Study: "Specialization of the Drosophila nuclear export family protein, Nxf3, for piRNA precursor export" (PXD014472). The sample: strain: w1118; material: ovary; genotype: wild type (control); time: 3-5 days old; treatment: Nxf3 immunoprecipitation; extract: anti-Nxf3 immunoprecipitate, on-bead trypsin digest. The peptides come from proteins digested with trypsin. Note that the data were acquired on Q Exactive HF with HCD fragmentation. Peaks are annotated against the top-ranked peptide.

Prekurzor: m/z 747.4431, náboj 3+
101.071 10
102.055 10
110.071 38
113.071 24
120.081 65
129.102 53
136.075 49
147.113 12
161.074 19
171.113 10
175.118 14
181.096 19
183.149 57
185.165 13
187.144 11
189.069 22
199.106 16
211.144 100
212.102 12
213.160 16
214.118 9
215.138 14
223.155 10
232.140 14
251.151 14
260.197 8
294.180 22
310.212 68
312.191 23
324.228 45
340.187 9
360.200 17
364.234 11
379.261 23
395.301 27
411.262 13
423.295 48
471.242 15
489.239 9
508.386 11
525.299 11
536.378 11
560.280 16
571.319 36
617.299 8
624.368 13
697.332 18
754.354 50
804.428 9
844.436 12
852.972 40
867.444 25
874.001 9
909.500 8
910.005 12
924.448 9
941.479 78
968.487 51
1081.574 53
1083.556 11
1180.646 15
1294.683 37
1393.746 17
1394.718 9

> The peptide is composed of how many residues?
22 amino acid residues.

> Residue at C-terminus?
That is arginine (R).

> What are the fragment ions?
immonium E = 102.055 | immonium H = 110.071 | internal-LG = 171.113 | y1 = 175.118 | internal-PT-H2O = 181.096 | a2 = 183.149 | internal-LV-CO = 185.165 | internal-TL-CO = 187.144 | internal-PT = 199.106 | b2 = 211.144 | internal-LV = 213.160 | internal-VN = 214.118 | internal-TL = 215.138 | y2 = 232.140 | internal-LPT-H2O = 294.180 | internal-PLV = 310.212 | internal-LPT = 312.191 | b3 = 324.228 | y4 = 360.200 | a4 = 395.301 | internal-VLPT = 411.262 | b4 = 423.295 | y5 = 489.239 | a5 = 508.386 | internal-PTLVN = 525.299 | b5 = 536.378 | y6 = 560.280 | internal-PTLVNV = 624.368 | y7 = 697.332 | y8 = 754.354 | y17 2+ = 852.972 | y9 = 867.444 | y18 2+ = 909.500 | y18 2+ M+1 = 910.005 | y10 = 968.487 | y11 = 1081.574 | y12 = 1180.646 | y13 = 1294.683 | y14 = 1393.746

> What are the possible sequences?
LPLVLPTLVNVLTLGHAEAGGR, 0.99

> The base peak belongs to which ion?
That peak, m/z 211.144, is b2: the first 2 residues (LP), charge 1+.

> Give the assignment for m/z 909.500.
Ion y18 2+ is the peak at m/z 909.500: the last 18 residues (LPTLVNVLTLGHAEAGGR), charge 2+.